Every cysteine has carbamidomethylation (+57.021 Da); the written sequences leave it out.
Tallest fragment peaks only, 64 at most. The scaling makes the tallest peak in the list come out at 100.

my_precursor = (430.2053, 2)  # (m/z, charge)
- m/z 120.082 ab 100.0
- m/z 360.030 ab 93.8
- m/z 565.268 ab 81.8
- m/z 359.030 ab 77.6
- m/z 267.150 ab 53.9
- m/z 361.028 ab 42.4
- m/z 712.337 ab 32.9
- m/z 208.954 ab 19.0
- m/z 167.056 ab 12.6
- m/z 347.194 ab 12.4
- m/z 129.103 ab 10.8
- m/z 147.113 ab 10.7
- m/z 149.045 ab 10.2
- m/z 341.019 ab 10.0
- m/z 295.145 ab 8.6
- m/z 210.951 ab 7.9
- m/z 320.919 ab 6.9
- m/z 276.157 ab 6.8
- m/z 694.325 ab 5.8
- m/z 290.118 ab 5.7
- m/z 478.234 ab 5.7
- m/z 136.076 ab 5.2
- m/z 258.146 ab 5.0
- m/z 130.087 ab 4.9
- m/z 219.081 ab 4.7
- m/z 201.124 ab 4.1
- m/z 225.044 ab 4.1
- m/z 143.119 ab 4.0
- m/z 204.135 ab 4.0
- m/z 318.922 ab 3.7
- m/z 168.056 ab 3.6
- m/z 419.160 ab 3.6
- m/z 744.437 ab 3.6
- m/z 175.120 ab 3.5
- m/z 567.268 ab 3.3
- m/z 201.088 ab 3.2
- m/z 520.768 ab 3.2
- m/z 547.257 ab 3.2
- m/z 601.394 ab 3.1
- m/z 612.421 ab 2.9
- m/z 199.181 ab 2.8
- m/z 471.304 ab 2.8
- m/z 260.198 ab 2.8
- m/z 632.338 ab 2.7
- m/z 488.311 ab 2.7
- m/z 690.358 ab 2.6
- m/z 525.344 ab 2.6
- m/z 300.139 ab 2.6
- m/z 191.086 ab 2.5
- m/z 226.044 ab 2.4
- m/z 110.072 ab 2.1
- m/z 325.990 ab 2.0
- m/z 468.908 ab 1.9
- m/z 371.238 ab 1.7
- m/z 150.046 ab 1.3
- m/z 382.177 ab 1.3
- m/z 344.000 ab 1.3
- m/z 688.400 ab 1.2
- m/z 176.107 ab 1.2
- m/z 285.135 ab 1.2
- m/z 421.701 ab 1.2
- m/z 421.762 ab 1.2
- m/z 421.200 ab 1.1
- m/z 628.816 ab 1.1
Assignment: FFSMAEK [99%]
Source protein: Tetratricopeptide repeat protein 21B (TTC21B, Q7Z4L5) | Protein positions: 1008-1014 | Organism: Homo sapiens | Observed mass: 858.396 Da
Marked peaks: 147.11: y1; 276.16: y2; 347.19: y3; 478.23: y4; 565.27: y5; 712.34: y6; 295.15: b2; 382.18: b3; 129.10: y1-H2O; 130.09: y1-NH3; 258.15: y2-H2O; 547.26: y5-H2O; 694.33: y6-H2O; 267.15: a2; 421.20: precursor-H2O²⁺; 191.09: int. SM-CO; 201.09: int. AE; 219.08: int. SM; 290.12: int. SMA; 419.16: int. SMAE; 120.08: F immonium; 421.70: precursor-H2O²⁺+i

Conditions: The sample was taken from Homo sapiens. Proteolysis was carried out with trypsin. Fragmentation was carried out by HCD.